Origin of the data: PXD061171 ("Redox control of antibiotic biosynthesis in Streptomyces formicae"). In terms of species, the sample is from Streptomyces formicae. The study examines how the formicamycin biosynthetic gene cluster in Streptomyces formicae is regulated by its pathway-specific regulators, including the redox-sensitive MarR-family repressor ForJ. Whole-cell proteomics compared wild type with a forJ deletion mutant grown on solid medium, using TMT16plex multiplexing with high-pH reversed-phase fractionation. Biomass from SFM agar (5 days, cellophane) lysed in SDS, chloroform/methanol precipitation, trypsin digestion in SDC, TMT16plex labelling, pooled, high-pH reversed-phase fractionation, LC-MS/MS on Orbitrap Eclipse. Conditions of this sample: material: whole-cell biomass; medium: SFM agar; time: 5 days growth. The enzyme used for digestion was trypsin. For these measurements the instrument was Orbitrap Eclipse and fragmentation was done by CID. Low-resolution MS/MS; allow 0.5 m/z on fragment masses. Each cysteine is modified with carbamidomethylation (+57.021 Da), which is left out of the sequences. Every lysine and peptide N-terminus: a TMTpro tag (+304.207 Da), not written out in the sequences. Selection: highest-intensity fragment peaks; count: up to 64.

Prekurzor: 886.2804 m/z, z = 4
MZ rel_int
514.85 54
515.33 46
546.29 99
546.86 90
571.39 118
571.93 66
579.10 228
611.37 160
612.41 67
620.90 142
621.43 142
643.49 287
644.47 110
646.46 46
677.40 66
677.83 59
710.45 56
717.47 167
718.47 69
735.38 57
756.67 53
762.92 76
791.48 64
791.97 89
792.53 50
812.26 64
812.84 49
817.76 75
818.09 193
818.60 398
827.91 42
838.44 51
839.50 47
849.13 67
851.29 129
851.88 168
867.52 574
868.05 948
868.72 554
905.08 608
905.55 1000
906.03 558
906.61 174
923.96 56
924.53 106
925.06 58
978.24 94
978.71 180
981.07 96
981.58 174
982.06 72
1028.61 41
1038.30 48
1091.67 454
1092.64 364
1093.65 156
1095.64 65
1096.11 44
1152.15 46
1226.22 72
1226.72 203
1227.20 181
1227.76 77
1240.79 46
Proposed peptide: AQAAAPDVLVLDLNLPLKPGVQVCK
Est. probability: 99%
Theoretical neutral mass: 3541.0887 Da
Precursor error: +1.1 ppm
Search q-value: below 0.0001
Neutral mass: 3541.092 Da
Residues whose order the peaks leave open: A1-A4, P6-V8, L11-L13, N14-L15, P16-K18, P19-V21, C24-K25
Peak labels:
611.37  y2
710.45  y3
838.44  y4
1091.67  y7
546.29  y7^2+
867.52  y10^2+
981.58  y12^2+
646.46  b4
717.47  b5
1028.61  b8
571.39  b9^2+
1240.79  b10
791.48  b13^2+
905.08  b15^2+
1226.72  b18^2+
612.41  y2 isotope
718.47  b5 isotope
1092.64  y7 isotope